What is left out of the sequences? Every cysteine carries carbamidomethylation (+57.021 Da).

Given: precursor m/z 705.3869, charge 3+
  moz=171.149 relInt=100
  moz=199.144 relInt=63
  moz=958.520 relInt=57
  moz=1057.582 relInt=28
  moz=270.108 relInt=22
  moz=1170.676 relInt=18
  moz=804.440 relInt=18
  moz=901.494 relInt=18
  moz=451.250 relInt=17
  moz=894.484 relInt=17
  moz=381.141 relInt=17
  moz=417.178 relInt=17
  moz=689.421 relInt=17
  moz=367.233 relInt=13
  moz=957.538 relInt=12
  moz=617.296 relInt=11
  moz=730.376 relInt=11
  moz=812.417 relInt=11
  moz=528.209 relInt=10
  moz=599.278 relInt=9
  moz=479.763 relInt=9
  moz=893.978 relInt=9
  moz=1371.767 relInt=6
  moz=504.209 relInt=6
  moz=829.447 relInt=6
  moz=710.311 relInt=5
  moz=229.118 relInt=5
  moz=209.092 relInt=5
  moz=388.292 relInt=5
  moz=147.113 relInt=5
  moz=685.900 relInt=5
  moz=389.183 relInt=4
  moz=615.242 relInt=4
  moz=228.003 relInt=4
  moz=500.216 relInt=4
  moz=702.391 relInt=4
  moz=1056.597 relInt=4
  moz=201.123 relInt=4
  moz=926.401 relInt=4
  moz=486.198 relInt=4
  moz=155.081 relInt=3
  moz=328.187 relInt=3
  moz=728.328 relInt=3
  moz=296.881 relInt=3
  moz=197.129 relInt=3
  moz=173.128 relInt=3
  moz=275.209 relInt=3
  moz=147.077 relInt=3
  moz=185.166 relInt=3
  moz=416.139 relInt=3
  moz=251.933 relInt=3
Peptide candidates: {"VVEPGDFSILVGPN(deam)SVDLKK": 0.98}
Mods: deamidation on N14 | Bond coverage: 12 of 19 | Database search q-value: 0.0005 | Organism: Caulobacter vibrioides | Order not fixed by the main ion series: P4-F7, S8-I9, S15-D17
Fragment annotation: y1 = 147.113; int. PG = 155.081; a2 = 171.149; int. SI-CO = 173.128; b2 = 199.144; int. SI = 201.123; int. VE = 229.118; int. PGD = 270.108; y2 = 275.209; b3 = 328.187; int. LVGP = 367.233; y3 = 388.292; int. PGDF = 417.178; y8++ = 451.250; y9++ = 479.763; int. PGDFS = 504.209; int. PGDFSI = 617.296; y13++ = 685.900; y6 = 689.421; y7 = 804.440; y17++ = 893.978; y17++ M+1 = 894.484; y8 = 901.494; y9 = 958.520; y10 = 1057.582; y11 = 1170.676

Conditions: The sample material stems from Caulobacter vibrioides. Experimental condition: strain: NA1000 derivative; material: cells; extract: anti-FLAG co-immunoprecipitation after formaldehyde crosslinking. Proteins were cut into peptides with trypsin. Spectra from Q Exactive Plus, fragmentation method HCD.